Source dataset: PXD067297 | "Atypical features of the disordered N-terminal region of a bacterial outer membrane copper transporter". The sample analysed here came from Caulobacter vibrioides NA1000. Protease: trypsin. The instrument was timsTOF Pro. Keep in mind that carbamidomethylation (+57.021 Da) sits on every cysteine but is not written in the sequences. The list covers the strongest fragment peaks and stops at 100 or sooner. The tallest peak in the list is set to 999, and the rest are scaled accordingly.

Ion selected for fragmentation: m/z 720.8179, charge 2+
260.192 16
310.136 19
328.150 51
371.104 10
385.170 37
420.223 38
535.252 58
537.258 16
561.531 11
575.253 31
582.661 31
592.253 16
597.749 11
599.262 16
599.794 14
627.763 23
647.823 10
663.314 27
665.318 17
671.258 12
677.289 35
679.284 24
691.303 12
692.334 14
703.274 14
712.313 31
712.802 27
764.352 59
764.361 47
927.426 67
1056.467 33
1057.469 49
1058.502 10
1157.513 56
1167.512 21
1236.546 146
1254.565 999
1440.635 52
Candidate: GEPTEYTQN[Deamidated]CIK (95%)
PTMs: deamidation on N9
Molecular formula: C60H93N15O24S
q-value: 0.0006
Labelled peaks: 260.192 y2, 420.223 y3, 535.252 y4, 663.314 y5, 764.361 y6, 927.426 y7, 1056.467 y8, 1157.513 y9, 1254.565 y10, 385.170 b4, 677.289 b6, 1236.546 y10-18, 712.313 precursor-17^2, 1440.635 precursor, 328.150 int EPT